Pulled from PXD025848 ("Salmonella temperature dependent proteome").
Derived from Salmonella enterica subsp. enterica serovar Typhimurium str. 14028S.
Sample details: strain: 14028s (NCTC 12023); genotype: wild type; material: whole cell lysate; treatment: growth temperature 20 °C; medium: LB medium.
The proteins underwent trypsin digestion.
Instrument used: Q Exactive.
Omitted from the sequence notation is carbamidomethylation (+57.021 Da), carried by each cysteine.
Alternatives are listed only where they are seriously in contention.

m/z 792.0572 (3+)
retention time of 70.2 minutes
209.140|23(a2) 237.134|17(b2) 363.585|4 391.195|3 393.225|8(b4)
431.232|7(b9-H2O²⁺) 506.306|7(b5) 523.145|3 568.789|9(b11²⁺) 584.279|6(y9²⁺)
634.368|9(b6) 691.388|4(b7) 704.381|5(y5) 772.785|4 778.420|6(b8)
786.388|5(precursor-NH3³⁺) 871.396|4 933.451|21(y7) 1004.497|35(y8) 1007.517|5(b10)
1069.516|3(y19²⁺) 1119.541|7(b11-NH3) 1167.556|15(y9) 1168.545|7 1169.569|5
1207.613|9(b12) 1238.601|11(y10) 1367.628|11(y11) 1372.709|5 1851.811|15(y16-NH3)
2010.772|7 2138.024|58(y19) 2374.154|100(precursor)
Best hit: HVGVLQGSTQEAYANDNWRTK
Assignment confidence: 0.99
Other contenders: none
Modified residues: none; Chemical formula: C102H156N32O34; Monoisotopic mass: 2373.1462 Da; Share of listed intensity explained: 91%; Backbone bonds with an ion: 12 of 20; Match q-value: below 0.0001; Neutral mass: 2373.150 Da